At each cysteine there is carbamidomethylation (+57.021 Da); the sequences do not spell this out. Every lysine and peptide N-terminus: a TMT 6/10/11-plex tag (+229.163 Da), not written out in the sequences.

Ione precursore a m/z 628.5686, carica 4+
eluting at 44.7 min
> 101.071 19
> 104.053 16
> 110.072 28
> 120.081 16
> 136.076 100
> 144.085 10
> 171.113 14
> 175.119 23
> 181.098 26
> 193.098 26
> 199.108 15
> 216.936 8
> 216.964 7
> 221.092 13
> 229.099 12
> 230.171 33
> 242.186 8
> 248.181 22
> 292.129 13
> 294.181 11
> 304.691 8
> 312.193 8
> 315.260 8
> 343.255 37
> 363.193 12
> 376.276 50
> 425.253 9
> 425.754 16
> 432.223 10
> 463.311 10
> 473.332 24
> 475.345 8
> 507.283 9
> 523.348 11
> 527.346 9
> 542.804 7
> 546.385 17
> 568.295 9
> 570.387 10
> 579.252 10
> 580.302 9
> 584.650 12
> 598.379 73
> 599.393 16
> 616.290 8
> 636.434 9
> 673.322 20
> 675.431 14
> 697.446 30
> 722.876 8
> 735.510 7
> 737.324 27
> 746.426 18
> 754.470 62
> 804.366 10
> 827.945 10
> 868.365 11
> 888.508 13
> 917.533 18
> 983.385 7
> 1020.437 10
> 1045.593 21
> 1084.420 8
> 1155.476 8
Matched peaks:
m/z 175.119: y1 +R
m/z 432.223: y3 +QE
m/z 579.252: y4 +M[Oxidation]
m/z 737.324: y6 +GT
m/z 868.365: y7 +M
m/z 983.385: y8 +D
m/z 1155.476: y10 +AT
m/z 343.255: b1 +I
m/z 527.346: b3 +PS
m/z 598.379: b4 +A
m/z 697.446: b5 +V
m/z 754.470: b6 +G
m/z 917.533: b7 +Y
m/z 1045.593: b8 +Q
m/z 804.366: y7-CH4SO
m/z 1020.437: y9-CH4SO
m/z 315.260: a1
m/z 171.113: internal AV
m/z 181.098: internal PT-H2O
m/z 193.098: internal GY-CO
m/z 199.108: internal PT
m/z 221.092: internal GY
m/z 292.129: internal YQ
m/z 294.181: internal PTL-H2O
m/z 312.193: internal PTL
m/z 101.071: immonium Q
m/z 104.053: immonium M
m/z 136.076: immonium Y
m/z 230.171: tag ion
Best hit: IPSAVGYQPTLATDMGTM[Oxidation]QER
Match probability: 0.99
Mods: oxidation on M18
Precursor error: +4.2 ppm
Intensity explained: 59%
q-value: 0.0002
Measured neutral mass: 2510.245 Da
Residues the ladder does not order: P2-S3, P9-L11, A12-T13, G16-T17, Q19-E20

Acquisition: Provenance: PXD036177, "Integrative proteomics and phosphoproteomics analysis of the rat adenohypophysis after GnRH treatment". The biological material was derived from Rattus norvegicus. The sample: material: adenohypophysis; multiplexed conditions: negative control and GnRH (gonadorelin) treated. Proteolysis: trypsin. The measurements used Q Exactive HF as the mass spectrometer and HCD for fragmentation.